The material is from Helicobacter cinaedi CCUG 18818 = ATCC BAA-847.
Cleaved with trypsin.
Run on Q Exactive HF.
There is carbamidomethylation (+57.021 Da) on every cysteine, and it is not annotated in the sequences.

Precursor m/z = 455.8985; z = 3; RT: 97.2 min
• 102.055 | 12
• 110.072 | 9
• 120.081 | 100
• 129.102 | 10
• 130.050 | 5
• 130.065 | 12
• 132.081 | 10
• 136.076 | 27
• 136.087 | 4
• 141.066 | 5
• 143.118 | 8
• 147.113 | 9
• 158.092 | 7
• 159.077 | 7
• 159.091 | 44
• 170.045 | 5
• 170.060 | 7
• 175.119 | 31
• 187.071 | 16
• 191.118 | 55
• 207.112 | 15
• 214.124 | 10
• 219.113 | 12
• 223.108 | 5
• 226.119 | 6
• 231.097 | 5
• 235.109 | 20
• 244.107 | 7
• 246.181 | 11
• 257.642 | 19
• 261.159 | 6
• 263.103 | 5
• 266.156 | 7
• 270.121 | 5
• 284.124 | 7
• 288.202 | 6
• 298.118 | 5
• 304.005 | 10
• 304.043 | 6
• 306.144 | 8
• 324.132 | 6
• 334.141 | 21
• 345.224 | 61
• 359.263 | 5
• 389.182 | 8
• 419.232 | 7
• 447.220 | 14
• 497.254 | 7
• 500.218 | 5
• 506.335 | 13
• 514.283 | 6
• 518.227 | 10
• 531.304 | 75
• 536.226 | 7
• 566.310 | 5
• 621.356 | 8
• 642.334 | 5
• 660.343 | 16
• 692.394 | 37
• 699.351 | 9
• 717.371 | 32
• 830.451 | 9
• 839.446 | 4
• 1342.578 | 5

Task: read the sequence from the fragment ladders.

The precursor, m/z 455.8985 with charge state 3+, has neutral mass 1364.674 Da.

y ions in order from the C-terminus, measured from water plus a proton (19.018):
y1 175.119: +156.101 = R
y2 288.202: +113.083 = L/I
y3 345.224: +57.022 = G
y4 531.304: +186.080 = W
y5 660.343: +129.039 = E
y6 717.371: +57.028 = G
y7 830.451: +113.080 = L/I
Step from the last y ion to MH+: 535.23 = a stretch of undetermined residues

b ladder (N-terminus first), start = proton (1.007):
b2 235.109: +234.102 = a gap, perhaps A + Y, or F + S, or H + P
b3 306.144: +71.035 = A

Joining the ladders at b 306.144 and y 830.451: 230.09 = a gap, perhaps E + T, or M + V

Combined: {234.102}A{230.09}LGEWGLR. These steps give only the mass of each gap. Each L may be isoleucine.

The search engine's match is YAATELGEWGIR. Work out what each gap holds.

The gap of 234.102 is YA, calculated 234.100.
The gap of 230.09 is TE, calculated 230.090.
Calculated mass 1364.672 Da; observed 1364.674 Da.

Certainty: 99%
Annotation: [(175.119, "y1 +R"), (288.202, "y2 +I"), (345.224, "y3 +G"), (531.304, "y4 +W"), (266.156, "y4++"), (660.343, "y5 +E"), (717.371, "y6 +G"), (830.451, "y7 +L"), (235.109, "b2 +YA"), (306.144, "b3 +A"), (158.092, "y1-NH3"), (514.283, "y4-NH3"), (257.642, "y4-NH3++"), (642.334, "y5-H2O"), (699.351, "y6-H2O"), (389.182, "b4-H2O"), (518.227, "b5-H2O"), (207.112, "a2"), (159.077, "internal-GE-CO"), (187.071, "internal-GE"), (231.097, "internal-TE"), (244.107, "internal-WG"), (102.055, "Imm-E"), (136.076, "Imm-Y"), (159.091, "Imm-W")]
Looks chimeric with: AFADFLVK, charge 2, m/z 455.76; its peaks: y1 147.113, b2 219.113, y2 246.181, y3 359.263, y4 506.335, y5 621.356, y6 692.394